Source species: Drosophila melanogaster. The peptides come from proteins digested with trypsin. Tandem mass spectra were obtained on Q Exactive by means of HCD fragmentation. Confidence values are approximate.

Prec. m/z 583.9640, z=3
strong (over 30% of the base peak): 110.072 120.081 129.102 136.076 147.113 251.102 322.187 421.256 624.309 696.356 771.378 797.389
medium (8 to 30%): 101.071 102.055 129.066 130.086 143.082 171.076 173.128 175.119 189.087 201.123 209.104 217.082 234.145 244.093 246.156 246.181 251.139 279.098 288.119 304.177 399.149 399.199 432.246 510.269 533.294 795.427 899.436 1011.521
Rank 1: HALVYAGDQVYTGEVK
Estimated probability: 99%
Theoretical neutral mass: 1748.8733 Da; Intensity explained: 48%; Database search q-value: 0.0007; Protein's organism: Drosophila melanogaster; Stretches of unproven order: H1-A2, Y5-Q9, G13-E14
Identified fragments:
ion	m/z
immonium Y	136.076
y6	696.356
immonium H	110.072
b4	421.256
y1-H2O	129.102
y1	147.113
b3	322.187
internal-TGE	288.119
immonium Q	101.071
b2	209.104
y5	533.294
y2	246.181
internal-AGD	244.093
immonium E	102.055
y1-NH3	130.086
y7	795.427
y4	432.246
b3-H2O	304.177